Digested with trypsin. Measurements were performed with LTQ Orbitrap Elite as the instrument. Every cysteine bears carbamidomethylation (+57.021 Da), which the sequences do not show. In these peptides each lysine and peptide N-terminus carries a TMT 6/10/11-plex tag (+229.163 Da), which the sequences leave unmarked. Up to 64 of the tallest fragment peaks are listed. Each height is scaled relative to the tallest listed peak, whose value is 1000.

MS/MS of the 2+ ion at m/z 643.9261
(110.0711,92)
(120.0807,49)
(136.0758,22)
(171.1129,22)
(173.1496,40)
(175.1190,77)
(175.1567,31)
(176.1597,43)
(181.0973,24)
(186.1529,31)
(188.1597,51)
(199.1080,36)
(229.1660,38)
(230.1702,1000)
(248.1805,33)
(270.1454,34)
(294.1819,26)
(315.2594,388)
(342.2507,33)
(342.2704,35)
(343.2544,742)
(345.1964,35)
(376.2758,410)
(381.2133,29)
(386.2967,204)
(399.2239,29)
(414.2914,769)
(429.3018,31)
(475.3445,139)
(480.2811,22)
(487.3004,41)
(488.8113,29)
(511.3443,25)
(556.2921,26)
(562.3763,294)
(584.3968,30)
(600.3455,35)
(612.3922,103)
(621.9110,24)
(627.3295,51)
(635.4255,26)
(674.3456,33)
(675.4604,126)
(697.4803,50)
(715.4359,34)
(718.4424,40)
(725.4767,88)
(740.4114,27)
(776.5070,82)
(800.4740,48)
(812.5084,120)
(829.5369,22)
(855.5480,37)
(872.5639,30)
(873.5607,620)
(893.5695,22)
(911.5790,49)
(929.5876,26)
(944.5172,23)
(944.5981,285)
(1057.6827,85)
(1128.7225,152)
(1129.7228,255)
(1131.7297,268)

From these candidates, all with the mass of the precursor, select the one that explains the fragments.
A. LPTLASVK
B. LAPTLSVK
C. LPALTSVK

LAPTLSVK, choice B. b and y ions with a match: 8 for A, 14 for B and 10 for C.

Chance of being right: 99%
Fragment annotation: 376.28 -> y1; 475.34 -> y2; 562.38 -> y3; 675.46 -> y4; 776.51 -> y5; 873.56 -> y6; 944.60 -> y7; 343.25 -> b1; 414.29 -> b2; 511.34 -> b3; 612.39 -> b4; 725.48 -> b5; 812.51 -> b6; 911.58 -> b7; 855.55 -> y6-H2O; 893.57 -> b7-H2O; 315.26 -> a1; 386.30 -> a2; 584.40 -> a4; 697.48 -> a5; 171.11 -> PT-CO internal; 181.10 -> PT-H2O internal; 199.11 -> PT internal; 270.15 -> APT internal; 399.22 -> PTLS internal; 230.17 -> tag ion